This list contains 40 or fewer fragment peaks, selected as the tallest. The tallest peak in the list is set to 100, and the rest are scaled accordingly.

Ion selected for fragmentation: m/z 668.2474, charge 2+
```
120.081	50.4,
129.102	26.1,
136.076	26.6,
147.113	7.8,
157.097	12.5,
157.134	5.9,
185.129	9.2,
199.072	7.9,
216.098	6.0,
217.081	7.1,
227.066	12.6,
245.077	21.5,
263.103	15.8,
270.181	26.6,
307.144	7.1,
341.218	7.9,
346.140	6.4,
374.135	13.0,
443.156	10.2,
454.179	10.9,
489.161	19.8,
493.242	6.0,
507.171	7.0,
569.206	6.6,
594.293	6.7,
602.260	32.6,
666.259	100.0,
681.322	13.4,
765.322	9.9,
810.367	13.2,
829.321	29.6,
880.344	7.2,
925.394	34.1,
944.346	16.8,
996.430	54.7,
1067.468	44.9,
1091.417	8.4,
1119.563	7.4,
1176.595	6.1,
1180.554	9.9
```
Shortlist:
1. EDFDYPDM[+15.9949]C[+57.0215]K: high
Modified residues: oxidation on M8 and carbamidomethylation on C9 | Monoisotopic mass: 1334.4795 Da | Mass error: +0.6 ppm | Explained intensity: 60% | Bond coverage: 8 of 9 | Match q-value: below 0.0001 | Residues whose order the peaks leave open: E1-D2
Ions assigned:
ion	m/z
y5	666.259
imm(F)	120.081
y5-CH4SO	602.260
y6	829.321
imm(Y)	136.076
y1-H2O	129.102
b2	245.077
b4-H2O	489.161
y7	944.346
int. DF	263.103
b3-H2O	374.135
b2-H2O	227.066
y3	454.179
y6-CH4SO	765.322
y8	1091.417
y1	147.113
y7-CH4SO	880.344
y2	307.144
a2	217.081
b4	507.171
y4	569.206
Likely also present: GVLAADESTGTMGK (2+), giving b2 157.097, b3 270.181, b4 341.218, y5 493.242, y6 594.293, y7 681.322, y8 810.367, y9 925.394, y10 996.430, y11 1067.468, y12 1180.554

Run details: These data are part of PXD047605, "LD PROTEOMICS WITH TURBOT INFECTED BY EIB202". The sample was taken from Scophthalmus maximus. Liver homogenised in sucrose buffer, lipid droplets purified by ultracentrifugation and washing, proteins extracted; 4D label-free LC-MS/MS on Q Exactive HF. Conditions of this sample: material: liver lipid droplets; time: 48 hours post-injection; treatment: PBS injection (control). Peptides were produced with trypsin as the protease. Data were collected with HCD fragmentation on Q Exactive HF.